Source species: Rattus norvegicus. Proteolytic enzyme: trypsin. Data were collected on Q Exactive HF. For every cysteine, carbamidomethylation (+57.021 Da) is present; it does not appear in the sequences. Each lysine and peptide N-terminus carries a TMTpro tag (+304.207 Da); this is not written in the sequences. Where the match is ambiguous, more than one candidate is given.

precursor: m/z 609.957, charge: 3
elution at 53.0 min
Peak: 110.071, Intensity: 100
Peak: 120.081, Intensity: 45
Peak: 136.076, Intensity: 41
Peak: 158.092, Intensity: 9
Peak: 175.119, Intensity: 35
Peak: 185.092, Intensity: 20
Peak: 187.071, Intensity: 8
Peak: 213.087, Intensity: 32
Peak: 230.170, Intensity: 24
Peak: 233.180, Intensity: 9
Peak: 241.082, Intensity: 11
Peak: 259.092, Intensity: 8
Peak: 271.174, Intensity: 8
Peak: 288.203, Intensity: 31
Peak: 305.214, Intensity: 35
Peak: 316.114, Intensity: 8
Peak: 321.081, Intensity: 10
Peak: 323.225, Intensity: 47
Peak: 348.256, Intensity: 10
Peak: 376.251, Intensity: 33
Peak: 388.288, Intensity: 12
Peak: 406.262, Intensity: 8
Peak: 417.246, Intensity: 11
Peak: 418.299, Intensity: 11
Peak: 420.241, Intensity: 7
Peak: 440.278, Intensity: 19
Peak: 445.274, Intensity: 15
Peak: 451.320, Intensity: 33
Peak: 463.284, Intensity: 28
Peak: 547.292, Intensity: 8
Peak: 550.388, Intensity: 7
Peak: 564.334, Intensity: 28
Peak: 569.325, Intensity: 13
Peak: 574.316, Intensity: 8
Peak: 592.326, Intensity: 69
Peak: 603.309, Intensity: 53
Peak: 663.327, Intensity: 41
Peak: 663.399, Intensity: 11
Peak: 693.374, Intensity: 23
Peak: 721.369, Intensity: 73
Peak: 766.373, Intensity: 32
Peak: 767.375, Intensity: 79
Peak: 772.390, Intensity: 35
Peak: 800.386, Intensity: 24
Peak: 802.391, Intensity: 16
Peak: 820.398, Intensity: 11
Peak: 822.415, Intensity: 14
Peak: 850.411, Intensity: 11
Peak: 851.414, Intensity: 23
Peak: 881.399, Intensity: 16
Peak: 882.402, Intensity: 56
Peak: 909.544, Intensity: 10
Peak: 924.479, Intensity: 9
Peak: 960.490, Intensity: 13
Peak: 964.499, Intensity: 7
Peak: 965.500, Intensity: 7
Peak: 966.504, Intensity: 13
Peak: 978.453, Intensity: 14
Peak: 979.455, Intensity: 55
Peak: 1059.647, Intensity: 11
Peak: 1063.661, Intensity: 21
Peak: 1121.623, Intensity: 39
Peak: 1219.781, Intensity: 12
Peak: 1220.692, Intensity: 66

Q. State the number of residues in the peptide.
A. A total of 13 residues.

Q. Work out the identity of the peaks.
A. imm(Y) (136.08); y(1)-NH3+ (158.09); y(1)+ (175.12); y(2)-NH3+ (271.17); y(2)+ (288.20); cleaved tag (305.21); GEE internal (316.11); a(1)+ (348.26); b(1)+ (376.25); y(3)+ (417.25); b(2)-H2O+ (445.27); b(2)+ (463.28); a(3)+ (564.33); b(3)-H2O+ (574.32); b(3)+ (592.33); y(5)+ (603.31); a(4)+ (693.37); b(4)+ (721.37); y(6)+ (766.37); a(5)+ (822.42); b(5)+ (850.41); y(7)+ (881.40); y(8)+ (978.45)

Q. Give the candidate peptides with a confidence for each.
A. ASEEEPDYGEELR (almost certain)

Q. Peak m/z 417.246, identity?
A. m/z 417.246 = y(3)+; the last 3 residues (ELR), charge 1+.

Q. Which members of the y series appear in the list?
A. y1, y2, y3, y5, y6, y7 and y8.